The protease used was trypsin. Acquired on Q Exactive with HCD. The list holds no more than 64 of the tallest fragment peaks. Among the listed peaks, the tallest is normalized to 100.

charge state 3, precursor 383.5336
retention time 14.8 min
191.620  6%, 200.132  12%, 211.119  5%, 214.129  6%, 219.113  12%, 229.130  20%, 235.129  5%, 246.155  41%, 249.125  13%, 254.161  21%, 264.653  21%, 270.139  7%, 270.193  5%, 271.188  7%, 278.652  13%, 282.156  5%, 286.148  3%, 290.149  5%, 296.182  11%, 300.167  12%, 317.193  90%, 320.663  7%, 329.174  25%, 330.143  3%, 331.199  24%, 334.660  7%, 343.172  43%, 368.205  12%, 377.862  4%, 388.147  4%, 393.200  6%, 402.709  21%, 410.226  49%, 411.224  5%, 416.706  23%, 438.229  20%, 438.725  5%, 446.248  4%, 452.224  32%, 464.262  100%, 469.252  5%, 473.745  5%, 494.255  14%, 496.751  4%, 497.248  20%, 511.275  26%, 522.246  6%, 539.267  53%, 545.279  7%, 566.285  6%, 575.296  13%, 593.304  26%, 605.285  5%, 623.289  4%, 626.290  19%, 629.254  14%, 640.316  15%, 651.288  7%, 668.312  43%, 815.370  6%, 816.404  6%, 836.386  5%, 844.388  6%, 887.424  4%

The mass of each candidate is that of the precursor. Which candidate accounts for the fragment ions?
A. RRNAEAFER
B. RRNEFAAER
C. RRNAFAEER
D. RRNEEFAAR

RRNEEFAAR, listed as D. Matching the b and y ions to the spectrum gives 3 for A, 5 for B, 3 for C and 11 for D.

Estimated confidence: 0.90
Fragment assignments: 464.262 = y4, 317.193 = y3, 539.267 = b4-NH3, 410.226 = b3-NH3, 668.312 = b5-NH3, 343.172 = b5^2+, 246.155 = y2, 452.224 = b7^2+, 593.304 = y5, 416.706 = b6^2+, 229.130 = y2-NH3, 278.652 = b4^2+, 575.296 = y5-H2O, 219.113 = internal FA, 300.167 = y3-NH3, 296.182 = b2-NH3, 270.139 = b4-NH3^2+, 334.660 = b5-NH3^2+, 214.129 = b3^2+, 815.370 = b6-NH3, 290.149 = internal FAA, 836.386 = y7, 496.751 = y8^2+, 377.862 = parent-NH3^3+, 446.248 = y4-H2O